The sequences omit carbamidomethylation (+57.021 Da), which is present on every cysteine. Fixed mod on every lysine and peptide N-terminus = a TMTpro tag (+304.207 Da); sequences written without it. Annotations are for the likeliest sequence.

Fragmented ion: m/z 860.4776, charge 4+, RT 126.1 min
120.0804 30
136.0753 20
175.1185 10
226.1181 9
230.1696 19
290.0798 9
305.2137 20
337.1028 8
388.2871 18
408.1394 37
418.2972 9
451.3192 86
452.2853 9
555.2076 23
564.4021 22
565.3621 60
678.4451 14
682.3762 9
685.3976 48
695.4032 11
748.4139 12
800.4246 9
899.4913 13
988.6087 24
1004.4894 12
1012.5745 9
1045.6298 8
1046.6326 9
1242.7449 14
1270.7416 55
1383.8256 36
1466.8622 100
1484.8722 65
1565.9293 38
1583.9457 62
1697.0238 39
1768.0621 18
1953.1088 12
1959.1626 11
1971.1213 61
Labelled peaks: 451.3192 -> y1 +K, 565.3621 -> y2 +N, 678.4451 -> y3 +I, 988.6087 -> b6, 1045.6298 -> b7 +G, 1270.7416 -> b9 +PQ, 1383.8256 -> b10 +L, 1484.8722 -> b11 +T, 1583.9457 -> b12 +V, 1697.0238 -> b13 +L, 1768.0621 -> b14 +A, 1466.8622 -> b11-H2O, 1565.9293 -> b12-H2O, 1953.1088 -> b16-NH3, 1242.7449 -> a9, 226.1181 -> int(PQ), 290.0798 -> int(CE), 120.0804 -> imm(F), 305.2137 -> intact tag, 1046.6326 -> b7 isotope
Best candidate: RLDSIVGPQLTVLASDICEQFNINK, probability 90%
PTMs: only the fixed ones | Chemical formula: C139[13C]14H254N36[15N]4O46S | Calculated mass: 3437.8838 Da | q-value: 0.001 | Taxon: Mus musculus | Precursor neutral mass: 3437.881 Da

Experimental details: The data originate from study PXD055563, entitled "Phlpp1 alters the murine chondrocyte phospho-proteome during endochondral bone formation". Sample: Mus musculus. Sample conditions: material: chondrocytes; extract: total protein (unenriched); fraction: 03. Cleavage enzyme: trypsin. Analysis was carried out on Orbitrap Fusion Lumos.